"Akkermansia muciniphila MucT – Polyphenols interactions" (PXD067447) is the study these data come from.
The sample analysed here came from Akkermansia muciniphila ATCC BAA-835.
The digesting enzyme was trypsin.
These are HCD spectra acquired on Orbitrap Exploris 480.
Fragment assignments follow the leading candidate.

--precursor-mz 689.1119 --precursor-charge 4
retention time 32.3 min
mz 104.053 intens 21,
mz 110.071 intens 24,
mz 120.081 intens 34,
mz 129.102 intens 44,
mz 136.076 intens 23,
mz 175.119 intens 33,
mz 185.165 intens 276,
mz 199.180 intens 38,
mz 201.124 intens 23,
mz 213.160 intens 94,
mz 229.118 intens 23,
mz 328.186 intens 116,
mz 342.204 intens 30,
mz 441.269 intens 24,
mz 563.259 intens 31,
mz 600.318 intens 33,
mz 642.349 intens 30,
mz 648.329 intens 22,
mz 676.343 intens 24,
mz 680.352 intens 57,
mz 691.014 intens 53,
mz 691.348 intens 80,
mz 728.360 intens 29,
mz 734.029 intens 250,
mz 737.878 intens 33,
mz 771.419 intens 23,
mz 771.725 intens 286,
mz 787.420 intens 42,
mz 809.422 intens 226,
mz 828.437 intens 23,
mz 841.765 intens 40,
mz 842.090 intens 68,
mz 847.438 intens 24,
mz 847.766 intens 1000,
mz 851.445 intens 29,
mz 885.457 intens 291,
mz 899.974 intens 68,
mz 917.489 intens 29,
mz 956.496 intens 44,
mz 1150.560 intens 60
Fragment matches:
ion	m/z
y(21)^3	847.766
y(22)^3	885.457
y(19)^3	771.725
a(2)	185.165
y(18)^3	734.029
y(20)^3	809.422
b(3)	328.186
b(2)	213.160
y(11)-NH3^2	691.348
y(17)^3	691.014
imm F	120.081
y(1)	175.119
internal LDL	342.204
y(10)^2	642.349
b(4)	441.269
internal LD-CO	201.124
imm Y	136.076
internal LD	229.118
y(6)	828.437
y(16)^3	648.329
Candidates:
- VLDLLEQSTEARDRVEANTKYFR (strong, 90%)
Modifications: none
Molecular formula: C119H193N35O40
Mass error: +1.5 ppm
Backbone bonds with an ion: 10 of 22
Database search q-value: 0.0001
From protein: 2-amino-3-ketobutyrate coenzyme A ligase (kbl, B2ULD3)
Protein's organism: Akkermansia muciniphila
Measured neutral mass: 2752.418 Da
Order not fixed by the main ion series: S8-D13, R14-A17, N18-F22